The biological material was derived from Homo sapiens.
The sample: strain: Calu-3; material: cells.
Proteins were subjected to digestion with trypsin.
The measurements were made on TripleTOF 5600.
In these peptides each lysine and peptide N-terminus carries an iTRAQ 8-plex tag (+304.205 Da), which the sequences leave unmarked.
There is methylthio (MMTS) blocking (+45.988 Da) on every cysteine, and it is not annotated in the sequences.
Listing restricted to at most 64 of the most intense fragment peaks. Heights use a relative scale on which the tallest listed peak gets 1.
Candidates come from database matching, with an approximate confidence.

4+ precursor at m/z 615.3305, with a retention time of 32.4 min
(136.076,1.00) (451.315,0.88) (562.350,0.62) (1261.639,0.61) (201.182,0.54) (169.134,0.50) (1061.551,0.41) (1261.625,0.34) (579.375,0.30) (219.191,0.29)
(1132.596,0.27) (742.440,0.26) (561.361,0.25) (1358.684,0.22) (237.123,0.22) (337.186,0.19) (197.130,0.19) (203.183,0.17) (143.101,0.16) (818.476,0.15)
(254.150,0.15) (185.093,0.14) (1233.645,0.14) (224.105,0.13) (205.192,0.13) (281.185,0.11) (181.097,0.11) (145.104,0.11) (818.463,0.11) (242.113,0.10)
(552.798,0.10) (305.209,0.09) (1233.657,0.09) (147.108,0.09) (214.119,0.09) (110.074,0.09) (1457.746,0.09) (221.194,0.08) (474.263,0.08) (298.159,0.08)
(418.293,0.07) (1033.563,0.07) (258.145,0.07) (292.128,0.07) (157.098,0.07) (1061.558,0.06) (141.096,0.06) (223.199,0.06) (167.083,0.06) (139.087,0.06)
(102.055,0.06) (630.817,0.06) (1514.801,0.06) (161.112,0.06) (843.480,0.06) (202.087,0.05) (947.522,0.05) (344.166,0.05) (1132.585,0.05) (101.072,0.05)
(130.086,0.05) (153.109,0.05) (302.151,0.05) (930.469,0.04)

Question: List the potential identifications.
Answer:
1. LREDENAEPVGTTYQK (99%)

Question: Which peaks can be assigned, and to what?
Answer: 101.072 -> immonium Q, 102.055 -> immonium E, 136.076 -> immonium Y, 157.098 -> int(VG), 169.134 -> int(PV-CO), 197.130 -> int(PV), 254.150 -> int(PVG), 258.145 -> int(VGT), 292.128 -> int(YQ), 305.209 -> intact tag, 418.293 -> b1, 451.315 -> y1, 474.263 -> b5++, 561.361 -> y2-H2O, 562.350 -> y2-NH3, 579.375 -> y2, 742.440 -> y3, 818.463 -> b4, 843.480 -> y4, 930.469 -> b5-NH3, 947.522 -> b5, 1061.551 -> b6, 1132.585 -> b7, 1261.639 -> b8, 1358.684 -> b9, 1457.746 -> b10, 1514.801 -> b11

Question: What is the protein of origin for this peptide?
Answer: Drebrin (DBN1, Q16643), residues 150 to 165.

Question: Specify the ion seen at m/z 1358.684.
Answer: For m/z 1358.684, the assignment is b9: the first 9 residues (LREDENAEP), charge 1+.

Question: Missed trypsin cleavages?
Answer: Cleavage was missed after R2, for a total of 1.